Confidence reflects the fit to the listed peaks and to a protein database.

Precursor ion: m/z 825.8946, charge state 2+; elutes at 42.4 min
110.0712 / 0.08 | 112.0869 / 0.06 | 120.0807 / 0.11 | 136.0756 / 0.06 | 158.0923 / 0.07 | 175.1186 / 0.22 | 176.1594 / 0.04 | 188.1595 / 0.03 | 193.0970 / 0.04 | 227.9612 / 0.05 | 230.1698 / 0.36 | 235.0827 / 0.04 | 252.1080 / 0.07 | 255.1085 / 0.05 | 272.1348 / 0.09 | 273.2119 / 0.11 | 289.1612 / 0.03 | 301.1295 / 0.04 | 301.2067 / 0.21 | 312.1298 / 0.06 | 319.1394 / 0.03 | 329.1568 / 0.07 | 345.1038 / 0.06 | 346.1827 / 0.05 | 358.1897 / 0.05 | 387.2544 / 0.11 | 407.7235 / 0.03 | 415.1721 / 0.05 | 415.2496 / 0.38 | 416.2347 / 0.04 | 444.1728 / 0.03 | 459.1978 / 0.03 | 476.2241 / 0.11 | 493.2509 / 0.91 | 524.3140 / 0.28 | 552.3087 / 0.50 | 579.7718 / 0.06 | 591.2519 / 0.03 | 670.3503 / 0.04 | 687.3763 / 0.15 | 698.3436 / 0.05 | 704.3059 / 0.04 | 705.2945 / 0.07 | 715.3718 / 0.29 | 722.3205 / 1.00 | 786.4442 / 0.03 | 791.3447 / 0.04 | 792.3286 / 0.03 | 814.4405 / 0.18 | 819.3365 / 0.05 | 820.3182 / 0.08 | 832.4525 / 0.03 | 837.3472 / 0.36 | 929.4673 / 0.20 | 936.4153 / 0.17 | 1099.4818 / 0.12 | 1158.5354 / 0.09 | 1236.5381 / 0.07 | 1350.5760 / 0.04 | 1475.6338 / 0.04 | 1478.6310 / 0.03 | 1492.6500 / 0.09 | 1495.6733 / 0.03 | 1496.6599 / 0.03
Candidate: [TMT6plex]-ANHYVN[Deamidated]GGDFGNR
Est. probability: 99%
Monoisotopic mass: 1649.7749 Da
Organism: Drosophila melanogaster
Residues whose order the peaks leave open: G7-D9
Fragment matches: 175.1186 y1+ | 289.1612 y2+ | 346.1827 y3+ | 493.2509 y4+ | 722.3205 y7+ | 837.3472 y8+ | 936.4153 y9+ | 1099.4818 y10+ | 1236.5381 y11+ | 1350.5760 y12+ | 301.2067 b1+ | 415.2496 b2+ | 552.3087 b3+ | 715.3718 b4+ | 814.4405 b5+ | 929.4673 b6+ | 1158.5354 b9+ | 579.7718 b9++ | 158.0923 y1-NH3+ | 272.1348 y2-NH3+ | 329.1568 y3-NH3+ | 476.2241 y4-NH3+ | 591.2519 y5-NH3+ | 704.3059 y7-H2O+ | 705.2945 y7-NH3+ | 819.3365 y8-H2O+ | 820.3182 y8-NH3+ | 698.3436 b4-NH3+ | 273.2119 a1+ | 387.2544 a2+ | 524.3140 a3+ | 687.3763 a4+ | 786.4442 a5+ | 252.1080 internal NH | 301.1295 internal HY | 319.1394 internal FGN | 345.1038 internal N[Deamidated]GGD | 415.1721 internal NHY | 110.0712 Imm-H | 112.0869 Imm-R-NH3 | 120.0807 Imm-F | 136.0756 Imm-Y | 230.1698 whole tag

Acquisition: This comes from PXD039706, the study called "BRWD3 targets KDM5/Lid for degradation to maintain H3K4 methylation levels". Sampled organism(s): Drosophila melanogaster. Sample conditions: material: embryos; time: 18-24 h after egg laying; extract: anti-HA immunoprecipitation; mixed conditions: BRWD3-HA IP and Oregon-R control IP, 3 replicates each. The proteins were cleaved with trypsin. The mass spectrometer used was Orbitrap Fusion, with HCD as the fragmentation method.